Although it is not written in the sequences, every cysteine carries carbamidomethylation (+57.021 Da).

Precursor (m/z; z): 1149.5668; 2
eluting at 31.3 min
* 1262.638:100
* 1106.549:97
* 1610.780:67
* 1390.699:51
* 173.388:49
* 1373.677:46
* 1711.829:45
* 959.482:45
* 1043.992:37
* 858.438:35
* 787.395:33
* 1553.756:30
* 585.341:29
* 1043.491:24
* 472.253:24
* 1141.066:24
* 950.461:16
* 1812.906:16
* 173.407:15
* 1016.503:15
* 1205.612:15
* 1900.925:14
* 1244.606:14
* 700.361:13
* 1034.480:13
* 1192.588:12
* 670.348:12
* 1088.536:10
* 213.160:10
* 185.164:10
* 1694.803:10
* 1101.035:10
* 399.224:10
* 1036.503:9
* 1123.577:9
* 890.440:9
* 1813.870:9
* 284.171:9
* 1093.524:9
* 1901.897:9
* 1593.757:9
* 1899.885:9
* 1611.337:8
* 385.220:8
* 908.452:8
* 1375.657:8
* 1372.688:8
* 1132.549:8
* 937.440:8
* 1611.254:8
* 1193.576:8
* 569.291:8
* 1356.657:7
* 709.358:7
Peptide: VLGQ[Deamidated]STTGYQGVFTASDLSTHK, 95%
Molecular formula: C100H156N26O36
Calculated monoisotopic mass: 2297.1176 Da
Protein match: Lipoprotein (FEAC_11280, A0A0D8FV87)
Protein positions: 139-160
Species: Ferrimicrobium acidiphilum
Precursor neutral mass: 2297.119 Da
Assignments:
284.17 → y2
385.22 → y3
472.25 → y4
585.34 → y5
700.36 → y6
787.40 → y7
858.44 → y8
959.48 → y9
1106.55 → y10
1205.61 → y11
1262.64 → y12
1390.70 → y13
1553.76 → y14
1610.78 → y15
1711.83 → y16
950.46 → y18²⁺
1043.49 → y20²⁺
213.16 → b2
399.22 → b4
1036.50 → b10
1093.52 → b11
1192.59 → b12
1088.54 → y10-H2O
1372.69 → y13-H2O
1373.68 → y13-NH3
1593.76 → y15-NH3
1694.80 → y16-NH3
1034.48 → y20-H2O²⁺
569.29 → b6-H2O
670.35 → b7-H2O
185.16 → a2
1141.07 → parent-NH3²⁺
1043.99 → y20²⁺+i

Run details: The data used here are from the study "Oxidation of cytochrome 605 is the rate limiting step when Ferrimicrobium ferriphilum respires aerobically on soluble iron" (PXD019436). Sampled organism(s): Ferrimicrobium acidiphilum DSM 19497. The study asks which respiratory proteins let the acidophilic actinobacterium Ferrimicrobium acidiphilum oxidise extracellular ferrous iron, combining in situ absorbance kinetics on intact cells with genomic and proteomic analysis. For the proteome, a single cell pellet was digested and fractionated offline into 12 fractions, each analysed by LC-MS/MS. Conditions of this sample: run type: fraction series; strain: DSM 19497; material: cells; fraction: basic reverse phase fraction 11. Cleavage enzyme: trypsin. Instrument: Orbitrap Fusion, HCD.